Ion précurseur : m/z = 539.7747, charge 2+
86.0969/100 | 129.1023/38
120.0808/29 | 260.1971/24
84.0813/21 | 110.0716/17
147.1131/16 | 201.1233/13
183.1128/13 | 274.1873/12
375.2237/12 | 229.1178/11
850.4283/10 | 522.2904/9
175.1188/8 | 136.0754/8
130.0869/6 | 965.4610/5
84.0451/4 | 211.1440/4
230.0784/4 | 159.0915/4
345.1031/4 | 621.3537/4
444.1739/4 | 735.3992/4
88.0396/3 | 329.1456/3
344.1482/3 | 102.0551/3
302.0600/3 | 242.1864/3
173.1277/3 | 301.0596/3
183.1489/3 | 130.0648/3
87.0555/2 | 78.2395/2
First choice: LDDNVFDIK
Confidence: almost certain
Also possible: none
Bonds covered: 8 of 8
Measured neutral mass: 1077.535 Da
Order not fixed by the main ion series: none
Fragment annotation: 84.0813 -> Imm-K-NH3, 86.0969 -> Imm-L/I, 87.0555 -> Imm-N, 88.0396 -> Imm-D, 120.0808 -> Imm-F, 129.1023 -> y1-H2O, 130.0869 -> y1-NH3, 147.1131 -> y1, 201.1233 -> a2, 229.1178 -> b2, 230.0784 -> DN internal, 242.1864 -> y2-H2O, 260.1971 -> y2, 329.1456 -> DNV internal, 344.1482 -> b3, 345.1031 -> DDN internal, 375.2237 -> y3, 444.1739 -> DDNV internal, 522.2904 -> y4, 621.3537 -> y5, 735.3992 -> y6, 850.4283 -> y7, 965.4610 -> y8

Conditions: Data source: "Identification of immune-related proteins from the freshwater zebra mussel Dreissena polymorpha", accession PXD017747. Taxonomy: Dreissena polymorpha. Proteolysis: trypsin. Instrument used: Q Exactive HF.